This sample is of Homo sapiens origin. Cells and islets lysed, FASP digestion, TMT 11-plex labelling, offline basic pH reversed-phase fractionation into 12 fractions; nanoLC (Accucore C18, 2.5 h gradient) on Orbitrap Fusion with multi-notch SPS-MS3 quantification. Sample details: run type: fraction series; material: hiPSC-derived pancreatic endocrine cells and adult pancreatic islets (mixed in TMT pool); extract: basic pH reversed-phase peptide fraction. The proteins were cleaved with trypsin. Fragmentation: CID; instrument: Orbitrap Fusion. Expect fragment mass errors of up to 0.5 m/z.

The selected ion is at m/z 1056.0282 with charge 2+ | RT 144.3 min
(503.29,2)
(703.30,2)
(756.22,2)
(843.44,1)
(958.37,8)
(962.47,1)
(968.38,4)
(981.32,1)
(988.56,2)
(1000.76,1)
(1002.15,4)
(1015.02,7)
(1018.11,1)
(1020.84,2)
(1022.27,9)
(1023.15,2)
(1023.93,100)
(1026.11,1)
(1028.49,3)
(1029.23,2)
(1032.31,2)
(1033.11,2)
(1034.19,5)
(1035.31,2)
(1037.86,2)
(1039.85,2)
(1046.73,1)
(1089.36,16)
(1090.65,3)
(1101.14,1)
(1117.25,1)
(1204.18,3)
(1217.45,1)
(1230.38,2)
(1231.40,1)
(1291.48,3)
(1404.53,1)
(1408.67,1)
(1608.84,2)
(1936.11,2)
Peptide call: (tmt)-AVC(cam)M(ox)LSN(deam)TTAIAEAWAR 90%
PTMs: a TMT 6/10/11-plex tag on the N-terminus, carbamidomethylation on C3, oxidation on M4 and deamidation on N7 | Monoisotopic mass: 2110.0390 Da | Precursor error: +1.3 ppm | Share of listed intensity explained: 17% | Bond coverage: 5 of 16 | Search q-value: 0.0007 | Neutral mass: 2110.042 Da | Order not fixed by the main ion series: A1-L5, S6-N7, T9-I11, A12-E13, A14-R17
Labelled peaks: y4 = 503.29; y6 = 703.30; y9 = 988.56; b7 = 1022.27; b7 isotope = 1023.15; y10 = 1089.36; y12 = 1291.48